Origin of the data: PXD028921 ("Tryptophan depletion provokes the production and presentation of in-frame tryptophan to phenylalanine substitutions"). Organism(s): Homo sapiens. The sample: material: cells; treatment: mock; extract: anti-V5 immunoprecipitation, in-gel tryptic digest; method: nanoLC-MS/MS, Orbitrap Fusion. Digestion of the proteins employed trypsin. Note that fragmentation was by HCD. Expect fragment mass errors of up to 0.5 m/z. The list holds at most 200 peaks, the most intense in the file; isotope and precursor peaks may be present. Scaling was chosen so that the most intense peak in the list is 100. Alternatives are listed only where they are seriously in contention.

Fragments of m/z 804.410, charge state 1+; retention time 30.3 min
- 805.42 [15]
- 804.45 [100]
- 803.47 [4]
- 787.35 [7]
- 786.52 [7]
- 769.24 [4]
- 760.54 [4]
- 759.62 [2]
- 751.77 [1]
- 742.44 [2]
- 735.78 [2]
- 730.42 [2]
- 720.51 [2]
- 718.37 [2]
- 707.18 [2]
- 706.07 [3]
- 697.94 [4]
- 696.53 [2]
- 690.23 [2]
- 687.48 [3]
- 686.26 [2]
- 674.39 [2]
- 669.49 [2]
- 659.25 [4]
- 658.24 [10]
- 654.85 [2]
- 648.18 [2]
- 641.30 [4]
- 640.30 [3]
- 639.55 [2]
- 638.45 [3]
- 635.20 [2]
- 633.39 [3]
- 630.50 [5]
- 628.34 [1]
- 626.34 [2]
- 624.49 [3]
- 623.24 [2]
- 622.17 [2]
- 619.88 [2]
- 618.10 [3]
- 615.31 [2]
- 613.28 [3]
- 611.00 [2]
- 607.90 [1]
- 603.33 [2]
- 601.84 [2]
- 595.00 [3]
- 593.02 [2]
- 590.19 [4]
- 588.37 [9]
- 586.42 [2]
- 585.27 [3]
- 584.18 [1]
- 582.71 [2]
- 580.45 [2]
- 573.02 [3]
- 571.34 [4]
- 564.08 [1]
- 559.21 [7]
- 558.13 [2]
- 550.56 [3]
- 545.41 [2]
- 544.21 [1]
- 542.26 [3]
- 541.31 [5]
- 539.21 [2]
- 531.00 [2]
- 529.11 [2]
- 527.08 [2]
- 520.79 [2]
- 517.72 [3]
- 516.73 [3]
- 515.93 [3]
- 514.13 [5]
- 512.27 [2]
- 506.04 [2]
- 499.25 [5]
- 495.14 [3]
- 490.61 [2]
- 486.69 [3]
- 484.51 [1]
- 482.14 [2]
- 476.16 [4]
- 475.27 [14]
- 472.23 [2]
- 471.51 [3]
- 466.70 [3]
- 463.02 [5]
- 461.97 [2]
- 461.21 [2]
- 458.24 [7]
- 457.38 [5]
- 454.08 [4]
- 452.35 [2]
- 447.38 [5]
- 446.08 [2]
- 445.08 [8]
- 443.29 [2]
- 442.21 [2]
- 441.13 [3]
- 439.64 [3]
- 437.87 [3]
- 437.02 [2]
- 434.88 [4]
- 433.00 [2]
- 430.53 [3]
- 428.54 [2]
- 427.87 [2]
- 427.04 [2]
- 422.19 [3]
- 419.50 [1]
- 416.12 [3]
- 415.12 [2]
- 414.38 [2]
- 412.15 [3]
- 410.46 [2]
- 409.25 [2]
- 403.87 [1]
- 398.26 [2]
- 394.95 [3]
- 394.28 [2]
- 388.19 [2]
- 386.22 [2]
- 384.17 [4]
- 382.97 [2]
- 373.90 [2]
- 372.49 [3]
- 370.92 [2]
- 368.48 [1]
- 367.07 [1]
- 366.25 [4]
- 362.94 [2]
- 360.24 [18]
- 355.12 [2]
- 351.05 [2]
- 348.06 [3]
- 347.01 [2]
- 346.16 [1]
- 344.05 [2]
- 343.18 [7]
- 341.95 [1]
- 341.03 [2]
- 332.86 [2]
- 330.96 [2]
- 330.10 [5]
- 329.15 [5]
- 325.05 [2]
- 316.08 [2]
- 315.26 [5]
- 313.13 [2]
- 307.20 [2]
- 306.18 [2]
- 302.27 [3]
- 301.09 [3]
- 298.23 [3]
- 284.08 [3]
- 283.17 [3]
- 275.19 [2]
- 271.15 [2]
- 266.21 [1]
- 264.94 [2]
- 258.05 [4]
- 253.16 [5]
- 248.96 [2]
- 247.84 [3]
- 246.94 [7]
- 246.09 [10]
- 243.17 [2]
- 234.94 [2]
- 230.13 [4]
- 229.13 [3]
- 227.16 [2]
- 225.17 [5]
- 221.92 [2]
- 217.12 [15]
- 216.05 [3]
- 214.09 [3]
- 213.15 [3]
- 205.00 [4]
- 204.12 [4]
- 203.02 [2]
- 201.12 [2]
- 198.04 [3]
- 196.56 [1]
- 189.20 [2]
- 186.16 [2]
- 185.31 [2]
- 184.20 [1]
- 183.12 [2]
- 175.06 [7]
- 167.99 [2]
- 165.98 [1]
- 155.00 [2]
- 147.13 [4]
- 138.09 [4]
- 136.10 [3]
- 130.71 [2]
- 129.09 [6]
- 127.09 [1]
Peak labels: y1 +K 147.13, y2 +V 246.09, y3 +N 360.24, y4 +D 475.27, y5 +I 588.37, b2 +SE 217.12, b4 +ID 445.08, b5 +N 559.21, b6 +V 658.24, y1-H2O 129.09, y3-NH3 343.18, y4-NH3 458.24, b6-H2O 640.30, b4 isotope 446.08, y4 isotope 476.16, b6 isotope 659.25
Best hit: SEIDNVK
Assignment confidence: 98%
Mods: none; Share of listed intensity explained: 18%; Cleavages seen: 5 of 6; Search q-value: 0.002; Protein match: Keratin, type II cytoskeletal 1 (KRT1, P04264); Protein's organism: Homo sapiens; Residues whose order the peaks leave open: S1-E2